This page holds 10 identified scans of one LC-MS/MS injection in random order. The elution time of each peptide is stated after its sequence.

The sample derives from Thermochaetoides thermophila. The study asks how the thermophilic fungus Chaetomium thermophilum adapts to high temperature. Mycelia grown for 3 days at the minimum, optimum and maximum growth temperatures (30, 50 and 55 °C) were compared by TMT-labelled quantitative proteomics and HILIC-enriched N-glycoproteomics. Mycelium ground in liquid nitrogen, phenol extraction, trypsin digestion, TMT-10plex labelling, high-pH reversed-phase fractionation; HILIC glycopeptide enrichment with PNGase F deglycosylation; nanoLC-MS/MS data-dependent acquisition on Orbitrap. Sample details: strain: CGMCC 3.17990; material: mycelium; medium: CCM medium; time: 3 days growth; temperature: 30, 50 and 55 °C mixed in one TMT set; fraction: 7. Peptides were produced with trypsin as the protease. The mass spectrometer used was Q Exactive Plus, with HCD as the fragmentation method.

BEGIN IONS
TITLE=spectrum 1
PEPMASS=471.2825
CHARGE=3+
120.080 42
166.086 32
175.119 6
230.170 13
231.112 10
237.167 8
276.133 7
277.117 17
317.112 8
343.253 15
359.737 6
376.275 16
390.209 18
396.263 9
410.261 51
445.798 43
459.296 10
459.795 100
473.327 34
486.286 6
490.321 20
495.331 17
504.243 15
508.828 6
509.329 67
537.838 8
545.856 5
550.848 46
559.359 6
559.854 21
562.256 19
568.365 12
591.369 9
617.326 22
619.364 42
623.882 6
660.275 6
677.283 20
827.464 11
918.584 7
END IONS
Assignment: [TMT6plex]-K[TMT6plex]MTVVTQF, probability 99%
Ion assignments: 166.086 [y1]; 359.737 [b2++]; 410.261 [b3++]; 918.584 [b4]; 459.795 [b4++]; 509.329 [b5++]; 559.854 [b6++]; 623.882 [b7++]; 276.133 [y2-H2O]; 277.117 [y2-NH3]; 550.848 [b6-H2O++]; 120.080 [immonium F]; 230.170 [cleaved tag]
Retention time: 24.0 min

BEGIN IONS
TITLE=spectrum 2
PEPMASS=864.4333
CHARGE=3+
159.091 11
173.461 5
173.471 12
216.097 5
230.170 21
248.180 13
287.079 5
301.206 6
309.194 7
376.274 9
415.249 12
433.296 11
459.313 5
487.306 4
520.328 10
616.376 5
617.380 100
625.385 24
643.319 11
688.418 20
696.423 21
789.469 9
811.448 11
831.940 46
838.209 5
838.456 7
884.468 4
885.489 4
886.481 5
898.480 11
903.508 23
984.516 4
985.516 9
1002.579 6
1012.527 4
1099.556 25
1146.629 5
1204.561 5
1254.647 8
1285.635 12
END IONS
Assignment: [TMT6plex]-ANPIAN[Deamidated]SSNWC[Carbamidomethyl]GSVNTAPSGK[TMT6plex], probability 99%
Ion assignments: 376.274 [y1]; 433.296 [y2]; 520.328 [y3]; 617.380 [y4]; 309.194 [y4++]; 688.418 [y5]; 789.469 [y6]; 903.508 [y7]; 1002.579 [y8]; 1146.629 [y10]; 301.206 [b1]; 415.249 [b2]; 625.385 [b4]; 696.423 [b5]; 811.448 [b6]; 898.480 [b7]; 985.516 [b8]; 1099.556 [b9]; 1285.635 [b10]; 885.489 [y7-H2O]; 886.481 [y7-NH3]; 216.097 [int. NT]; 159.091 [immonium W]; 230.170 [cleaved tag]
Retention time: 20.8 min

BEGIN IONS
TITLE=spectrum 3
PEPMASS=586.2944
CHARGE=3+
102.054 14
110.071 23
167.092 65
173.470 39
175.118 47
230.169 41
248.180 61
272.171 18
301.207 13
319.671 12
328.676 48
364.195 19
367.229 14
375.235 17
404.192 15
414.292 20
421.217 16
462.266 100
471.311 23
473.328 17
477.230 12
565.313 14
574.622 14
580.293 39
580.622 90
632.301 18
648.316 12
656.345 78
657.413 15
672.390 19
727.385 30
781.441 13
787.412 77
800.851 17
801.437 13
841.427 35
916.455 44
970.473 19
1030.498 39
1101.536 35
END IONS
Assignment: [TMT6plex]-ALGNSDENAH[Carbamidomethyl]SSIR, probability 90%
Ion assignments: 175.118 [y1]; 375.235 [y3]; 462.266 [y4]; 656.345 [y5]; 328.676 [y5++]; 727.385 [y6]; 364.195 [y6++]; 841.427 [y7]; 421.217 [y7++]; 970.473 [y8]; 301.207 [b1]; 414.292 [b2]; 471.311 [b3]; 672.390 [b5]; 787.412 [b6]; 916.455 [b7]; 1030.498 [b8]; 1101.536 [b9]; 648.316 [b10++]; 319.671 [y5-H2O++]; 580.293 [prec-H2O+++]; 580.622 [prec-NH3+++]; 102.054 [immonium E]; 110.071 [immonium H]; 230.169 [cleaved tag]
Retention time: 8.9 min

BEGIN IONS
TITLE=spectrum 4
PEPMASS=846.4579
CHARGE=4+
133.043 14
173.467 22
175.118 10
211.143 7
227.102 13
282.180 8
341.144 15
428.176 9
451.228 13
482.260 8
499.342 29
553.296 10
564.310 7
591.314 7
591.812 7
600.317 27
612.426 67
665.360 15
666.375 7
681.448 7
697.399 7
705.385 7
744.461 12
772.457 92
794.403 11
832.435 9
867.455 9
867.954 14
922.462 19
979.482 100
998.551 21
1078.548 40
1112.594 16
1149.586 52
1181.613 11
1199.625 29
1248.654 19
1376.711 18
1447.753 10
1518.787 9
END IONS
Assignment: [TMT6plex]-IGVIC[Carbamidomethyl]PENSPLAAEALAAGAVAVGQETLFER, probability 90%
Ion assignments: 175.118 [y1]; 451.228 [y3]; 564.310 [y4]; 665.360 [y5]; 794.403 [y6]; 922.462 [y7]; 979.482 [y8]; 1078.548 [y9]; 1149.586 [y10]; 1248.654 [y11]; 1376.711 [y13]; 1447.753 [y14]; 1518.787 [y15]; 499.342 [b3]; 612.426 [b4]; 772.457 [b5]; 998.551 [b7]; 1112.594 [b8]; 1199.625 [b9]; 1181.613 [b9-H2O]; 744.461 [a5]; 211.143 [int. PL]; 227.102 [int. PE]; 282.180 [int. PLA]; 341.144 [int. PEN]; 428.176 [int. PENS]; 482.260 [int. PLAAE]; 553.296 [int. PLAAEA]; 133.043 [immonium C(cam)]
Retention time: 37.0 min

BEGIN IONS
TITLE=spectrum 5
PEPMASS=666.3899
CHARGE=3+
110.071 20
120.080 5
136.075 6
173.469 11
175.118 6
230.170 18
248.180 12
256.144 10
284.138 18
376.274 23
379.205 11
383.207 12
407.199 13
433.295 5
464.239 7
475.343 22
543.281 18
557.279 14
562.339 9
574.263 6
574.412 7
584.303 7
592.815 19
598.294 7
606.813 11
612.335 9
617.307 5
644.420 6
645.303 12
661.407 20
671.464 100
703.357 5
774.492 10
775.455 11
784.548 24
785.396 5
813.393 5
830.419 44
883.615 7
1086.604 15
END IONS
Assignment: [TMT6plex]-LISTMPVDHLVE[Carbamidomethyl]K[TMT6plex], probability 90%
Ion assignments: 376.274 [y1]; 562.339 [y2]; 661.407 [y3]; 774.492 [y4]; 644.420 [b4]; 775.455 [b5]; 1086.604 [b8]; 612.335 [b9++]; 110.071 [immonium H]; 230.170 [cleaved tag]
Retention time: 25.2 min

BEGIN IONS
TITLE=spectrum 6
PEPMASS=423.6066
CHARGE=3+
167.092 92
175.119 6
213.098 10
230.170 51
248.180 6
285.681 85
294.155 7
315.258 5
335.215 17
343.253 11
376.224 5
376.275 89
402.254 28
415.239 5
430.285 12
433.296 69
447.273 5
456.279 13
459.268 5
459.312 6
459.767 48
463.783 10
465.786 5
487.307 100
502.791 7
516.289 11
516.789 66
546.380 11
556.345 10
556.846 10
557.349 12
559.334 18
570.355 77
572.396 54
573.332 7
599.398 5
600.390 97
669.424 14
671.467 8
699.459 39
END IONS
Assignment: [TMT6plex]-LSGIVH[Carbamidomethyl]K[TMT6plex], probability 90%
Ion assignments: 376.275 [y1]; 570.355 [y2]; 285.681 [y2++]; 669.424 [y3]; 335.215 [y3++]; 463.783 [y6++]; 343.253 [b1]; 430.285 [b2]; 487.307 [b3]; 600.390 [b4]; 699.459 [b5]; 447.273 [b6++]; 315.258 [a1]; 459.312 [a3]; 572.396 [a4]; 671.467 [a5]; 294.155 [int. VH[Carbamidomethyl]]; 230.170 [cleaved tag]
Retention time: 16.4 min

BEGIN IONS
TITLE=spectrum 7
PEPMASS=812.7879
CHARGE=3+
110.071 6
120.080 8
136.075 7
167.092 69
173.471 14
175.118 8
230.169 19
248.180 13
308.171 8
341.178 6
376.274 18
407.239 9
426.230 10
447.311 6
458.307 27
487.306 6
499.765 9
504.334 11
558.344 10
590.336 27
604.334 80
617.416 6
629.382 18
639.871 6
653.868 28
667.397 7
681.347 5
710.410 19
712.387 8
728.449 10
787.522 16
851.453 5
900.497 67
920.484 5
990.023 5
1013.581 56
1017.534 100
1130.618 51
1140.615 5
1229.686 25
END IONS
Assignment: [TMT6plex]-ASVAAVGDLH[Carbamidomethyl]VLPFAEDLGLR, probability 90%
Ion assignments: 175.118 [y1]; 458.307 [y4]; 920.484 [y8]; 1017.534 [y9]; 1130.618 [y10]; 1229.686 [y11]; 712.387 [y12++]; 487.306 [b3]; 558.344 [b4]; 629.382 [b5]; 728.449 [b6]; 900.497 [b8]; 1013.581 [b9]; 604.334 [b10++]; 653.868 [b11++]; 710.410 [b12++]; 990.023 [b17++]; 308.171 [int. LH[Carbamidomethyl]]; 407.239 [int. LH[Carbamidomethyl]V]; 110.071 [immonium H]; 120.080 [immonium F]; 230.169 [cleaved tag]
Retention time: 33.0 min

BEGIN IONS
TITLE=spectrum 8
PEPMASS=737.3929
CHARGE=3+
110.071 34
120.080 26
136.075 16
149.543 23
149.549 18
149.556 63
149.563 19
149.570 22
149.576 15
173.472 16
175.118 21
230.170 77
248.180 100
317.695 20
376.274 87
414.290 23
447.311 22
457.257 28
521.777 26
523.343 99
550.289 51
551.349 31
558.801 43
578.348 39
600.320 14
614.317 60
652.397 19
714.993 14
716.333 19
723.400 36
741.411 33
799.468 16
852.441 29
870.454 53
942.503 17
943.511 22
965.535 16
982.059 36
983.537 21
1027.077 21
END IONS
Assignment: [TMT6plex]-LAHTFNEGQIEW[Dioxidation]FK[TMT6plex], probability 90%
Ion assignments: 376.274 [y1]; 523.343 [y2]; 741.411 [y3]; 870.454 [y4]; 983.537 [y5]; 414.290 [b2]; 551.349 [b3]; 652.397 [b4]; 799.468 [b5]; 457.257 [b6++]; 521.777 [b7++]; 550.289 [b8++]; 614.317 [b9++]; 723.400 [y3-H2O]; 852.441 [y4-H2O]; 965.535 [y5-H2O]; 317.695 [b4-H2O++]; 110.071 [immonium H]; 120.080 [immonium F]; 230.170 [cleaved tag]
Retention time: 25.0 min

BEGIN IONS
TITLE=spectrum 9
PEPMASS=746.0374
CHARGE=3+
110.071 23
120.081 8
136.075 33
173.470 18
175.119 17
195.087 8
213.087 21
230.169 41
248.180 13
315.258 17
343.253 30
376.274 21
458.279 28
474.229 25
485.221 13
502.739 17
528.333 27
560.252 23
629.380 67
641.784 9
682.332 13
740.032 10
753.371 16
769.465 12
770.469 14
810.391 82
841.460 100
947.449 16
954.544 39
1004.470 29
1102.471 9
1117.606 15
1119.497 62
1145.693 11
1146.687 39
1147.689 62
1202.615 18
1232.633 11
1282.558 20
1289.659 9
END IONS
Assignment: [TMT6plex]-LNATPDLYN[Deamidated]GHGAC[Carbamidomethyl]SIFR, probability 99%
Ion assignments: 175.119 [y1]; 682.332 [y5]; 753.371 [y6]; 810.391 [y7]; 947.449 [y8]; 474.229 [y8++]; 1004.470 [y9]; 502.739 [y9++]; 1119.497 [y10]; 560.252 [y10++]; 1282.558 [y11]; 641.784 [y11++]; 343.253 [b1]; 528.333 [b3]; 629.380 [b4]; 841.460 [b6]; 954.544 [b7]; 1117.606 [b8]; 1232.633 [b9]; 1289.659 [b10]; 1102.471 [y10-NH3]; 315.258 [a1]; 740.032 [prec-H2O+++]; 195.087 [int. GH]; 213.087 [int. PD]; 110.071 [immonium H]; 120.081 [immonium F]; 136.075 [immonium Y]; 230.169 [cleaved tag]
Retention time: 24.7 min

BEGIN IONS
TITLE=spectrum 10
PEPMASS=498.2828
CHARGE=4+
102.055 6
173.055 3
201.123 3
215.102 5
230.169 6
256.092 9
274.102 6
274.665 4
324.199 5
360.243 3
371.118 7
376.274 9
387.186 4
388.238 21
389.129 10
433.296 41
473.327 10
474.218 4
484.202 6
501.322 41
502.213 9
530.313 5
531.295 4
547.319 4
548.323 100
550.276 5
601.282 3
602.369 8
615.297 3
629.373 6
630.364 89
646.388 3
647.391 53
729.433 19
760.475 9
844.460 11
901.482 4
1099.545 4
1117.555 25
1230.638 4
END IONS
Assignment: [TMT6plex]-GTIEVDGTDLIVN[Deamidated]GK[TMT6plex], probability 99%
Ion assignments: 376.274 [y1]; 433.296 [y2]; 548.323 [y3]; 274.665 [y3++]; 647.391 [y4]; 324.199 [y4++]; 760.475 [y5]; 388.238 [b2]; 501.322 [b3]; 630.364 [b4]; 729.433 [b5]; 844.460 [b6]; 901.482 [b7]; 1117.555 [b9]; 1230.638 [b10]; 530.313 [y3-H2O]; 531.295 [y3-NH3]; 1099.545 [b9-H2O]; 360.243 [a2]; 473.327 [a3]; 602.369 [a4]; 173.055 [int. DG]; 215.102 [int. VD]; 256.092 [int. DGT-H2O]; 274.102 [int. DGT]; 387.186 [int. GTDL]; 389.129 [int. DGTD]; 102.055 [immonium E]; 230.169 [cleaved tag]
Retention time: 26.3 min